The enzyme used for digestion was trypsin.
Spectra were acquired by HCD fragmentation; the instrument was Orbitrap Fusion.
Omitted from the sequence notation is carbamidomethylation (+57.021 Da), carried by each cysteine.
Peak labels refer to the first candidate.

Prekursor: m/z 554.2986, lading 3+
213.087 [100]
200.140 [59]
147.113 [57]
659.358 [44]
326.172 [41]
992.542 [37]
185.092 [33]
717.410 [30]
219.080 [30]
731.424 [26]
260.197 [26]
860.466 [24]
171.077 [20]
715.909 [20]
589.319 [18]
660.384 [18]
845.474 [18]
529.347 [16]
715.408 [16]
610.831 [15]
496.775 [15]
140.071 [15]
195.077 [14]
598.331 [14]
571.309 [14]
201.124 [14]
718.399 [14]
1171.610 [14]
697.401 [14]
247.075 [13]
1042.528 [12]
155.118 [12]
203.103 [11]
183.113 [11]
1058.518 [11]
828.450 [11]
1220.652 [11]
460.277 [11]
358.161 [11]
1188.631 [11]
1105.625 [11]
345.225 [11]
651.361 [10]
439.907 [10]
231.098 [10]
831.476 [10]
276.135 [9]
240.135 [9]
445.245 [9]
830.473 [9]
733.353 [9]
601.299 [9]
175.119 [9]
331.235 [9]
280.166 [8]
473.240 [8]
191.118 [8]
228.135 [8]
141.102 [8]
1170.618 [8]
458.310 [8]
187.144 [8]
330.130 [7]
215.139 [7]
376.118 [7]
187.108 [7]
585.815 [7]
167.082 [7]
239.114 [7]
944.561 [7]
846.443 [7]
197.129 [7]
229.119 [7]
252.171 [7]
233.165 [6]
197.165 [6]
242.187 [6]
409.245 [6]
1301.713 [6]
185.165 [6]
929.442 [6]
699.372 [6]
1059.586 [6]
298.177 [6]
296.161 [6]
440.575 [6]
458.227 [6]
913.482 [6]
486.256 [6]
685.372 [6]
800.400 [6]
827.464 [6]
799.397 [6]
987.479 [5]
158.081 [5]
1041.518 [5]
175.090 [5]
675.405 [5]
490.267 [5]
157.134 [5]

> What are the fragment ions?
y1 147.113 | a2 203.103 | b2-H2O 213.087 | b2 231.098 | y2-H2O 242.187 | y2 260.197 | b3-H2O 326.172 | int(EEA) 330.130 | y3 331.235 | y11^3 439.907 | int(KEEA) 458.227 | y4 460.277 | int(PDIF) 473.240 | y8^2 496.775 | y5-H2O 571.309 | y5 589.319 | int(PDIFQ) 601.299 | y10^2 610.831 | y11^2 659.358 | y6 717.410 | y7-H2O 827.464 | y7-NH3 828.450 | y7 845.474 | y8 992.542 | y9 1105.625 | y10 1220.652

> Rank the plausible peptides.
ETLPDIFQKEEAIK
Match probability: 99%
Next best: n/a